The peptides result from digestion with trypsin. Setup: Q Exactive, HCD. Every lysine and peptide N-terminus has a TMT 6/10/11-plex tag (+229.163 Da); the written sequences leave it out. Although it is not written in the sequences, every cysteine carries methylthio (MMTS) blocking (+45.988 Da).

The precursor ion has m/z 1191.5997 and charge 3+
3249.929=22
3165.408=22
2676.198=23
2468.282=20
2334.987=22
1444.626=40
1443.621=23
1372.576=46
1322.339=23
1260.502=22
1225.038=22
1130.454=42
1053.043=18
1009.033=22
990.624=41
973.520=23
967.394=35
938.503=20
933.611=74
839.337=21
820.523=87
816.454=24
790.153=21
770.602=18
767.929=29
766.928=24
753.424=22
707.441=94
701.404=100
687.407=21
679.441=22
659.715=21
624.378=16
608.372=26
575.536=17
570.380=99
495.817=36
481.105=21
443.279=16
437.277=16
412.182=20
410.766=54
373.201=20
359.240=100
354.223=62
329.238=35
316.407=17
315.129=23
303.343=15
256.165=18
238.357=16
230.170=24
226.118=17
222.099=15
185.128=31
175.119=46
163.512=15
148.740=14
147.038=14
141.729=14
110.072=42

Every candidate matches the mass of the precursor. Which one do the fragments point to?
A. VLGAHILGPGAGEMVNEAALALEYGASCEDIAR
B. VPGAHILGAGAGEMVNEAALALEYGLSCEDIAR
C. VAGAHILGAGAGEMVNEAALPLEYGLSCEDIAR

A fits best. In terms of matched b and y ions, the counts are 22 for A, 4 for B and 4 for C.

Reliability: almost certain, 99%
Fragment ions:
701.404: b13²⁺
359.240: y3
570.380: b4
707.441: b5
820.523: b6
933.611: b7
354.223: b5²⁺
410.766: b6²⁺
175.119: y1
1372.576: y12
110.072: H immonium
1130.454: y10
990.624: b8
1444.626: y13 13C
495.817: b8²⁺
967.394: y9
329.238: b1
185.128: AL internal
608.372: b11²⁺
230.170: intact tag
816.454: b15²⁺
766.928: b14²⁺
1443.621: y13
973.520: b18²⁺
315.129: NEA internal
679.441: a5
1009.033: b19²⁺
839.337: y7
481.105: SCED internal
412.182: PGAGE internal
256.165: AAL internal
226.118: PGA internal